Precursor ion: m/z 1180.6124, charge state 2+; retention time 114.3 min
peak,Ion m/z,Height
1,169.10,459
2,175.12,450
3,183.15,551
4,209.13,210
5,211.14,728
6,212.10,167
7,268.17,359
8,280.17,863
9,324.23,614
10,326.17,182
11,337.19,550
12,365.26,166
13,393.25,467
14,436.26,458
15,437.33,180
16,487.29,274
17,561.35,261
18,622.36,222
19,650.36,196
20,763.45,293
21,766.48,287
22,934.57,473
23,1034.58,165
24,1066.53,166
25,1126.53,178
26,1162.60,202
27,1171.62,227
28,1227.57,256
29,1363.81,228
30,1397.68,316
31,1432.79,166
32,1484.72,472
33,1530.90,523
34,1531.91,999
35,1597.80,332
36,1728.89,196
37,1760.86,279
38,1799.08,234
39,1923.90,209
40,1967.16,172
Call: LPLLYYLSGLTC(+57.02)SEQNFITK (confidence 0.99)
Mods: carbamidomethylation on C12; Elemental formula: C109H170N24O32S; Matched intensity: 39%; Residues whose order the peaks leave open: L1-P2, G9-L10, C12-Q15, N16-K20
Identified fragments:
* 183.15 = a2
* 211.14 = b2
* 324.23 = b3
* 487.29 = internal PLLY
* 622.36 = y5
* 650.36 = internal PLLYY
* 763.45 = b6
* 1066.53 = y18-H2O^2
* 1126.53 = y9
* 1171.62 = precursor-H2O^2
* 1227.57 = y10
* 1397.68 = y12
* 1484.72 = y13
* 1597.80 = y14
* 1760.86 = y15
* 1923.90 = y16

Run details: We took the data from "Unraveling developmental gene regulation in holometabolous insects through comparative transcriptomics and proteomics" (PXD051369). Material from Bombyx mori was analysed. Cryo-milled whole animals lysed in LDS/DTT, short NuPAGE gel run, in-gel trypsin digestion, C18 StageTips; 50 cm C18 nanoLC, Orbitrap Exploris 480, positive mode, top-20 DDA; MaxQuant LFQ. Recorded for this sample: material: whole animal; time: pupa, day 3 post-pupation; stage: pupa. The digest was prepared with trypsin. MS2 spectra: HCD, acquired on Orbitrap Exploris 480.